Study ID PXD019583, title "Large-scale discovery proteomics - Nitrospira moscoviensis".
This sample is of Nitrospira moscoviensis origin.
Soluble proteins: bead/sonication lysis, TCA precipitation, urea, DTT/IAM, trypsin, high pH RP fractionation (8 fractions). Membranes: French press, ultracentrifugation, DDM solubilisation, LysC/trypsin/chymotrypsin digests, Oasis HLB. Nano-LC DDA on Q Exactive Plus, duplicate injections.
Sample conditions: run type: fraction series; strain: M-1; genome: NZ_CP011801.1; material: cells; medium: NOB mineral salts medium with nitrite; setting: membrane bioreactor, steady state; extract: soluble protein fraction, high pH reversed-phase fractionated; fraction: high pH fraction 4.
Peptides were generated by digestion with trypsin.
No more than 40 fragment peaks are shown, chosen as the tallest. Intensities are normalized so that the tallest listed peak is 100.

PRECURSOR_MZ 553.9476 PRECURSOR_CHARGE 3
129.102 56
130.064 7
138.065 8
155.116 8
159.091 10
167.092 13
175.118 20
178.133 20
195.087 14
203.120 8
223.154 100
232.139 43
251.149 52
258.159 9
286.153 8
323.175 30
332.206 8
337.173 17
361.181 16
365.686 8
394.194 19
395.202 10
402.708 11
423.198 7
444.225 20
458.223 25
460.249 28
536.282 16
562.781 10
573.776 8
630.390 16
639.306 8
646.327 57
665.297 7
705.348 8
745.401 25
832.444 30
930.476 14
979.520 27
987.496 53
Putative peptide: HIVEGHGGQVWVEGR
Estimated confidence: 99%
Modifications: none
Elemental formula: C73H110N24O21
Theoretical neutral mass: 1658.8277 Da
Precursor mass error: -4.1 ppm
Matched intensity: 68%
Cleavages seen: 11 of 14
From protein: histidine kinase (NITMOv2_0714, A0A0K2G890)
Protein positions: 575-589
Protein's organism: Nitrospira moscoviensis
Peak annotations: 159.091 = immonium W, 167.092 = internal GH-CO, 175.118 = y1, 195.087 = internal GH, 223.154 = a2, 232.139 = y2, 251.149 = b2, 258.159 = internal VW-CO, 286.153 = internal VW, 332.206 = b3-H2O, 337.173 = b6^2, 361.181 = y3, 365.686 = b7^2, 394.194 = b8^2, 423.198 = internal VEGH, 458.223 = b9^2, 460.249 = y4, 536.282 = b5, 562.781 = y10^2, 646.327 = y5, 705.348 = y13^2, 745.401 = y6, 930.476 = y8, 987.496 = y9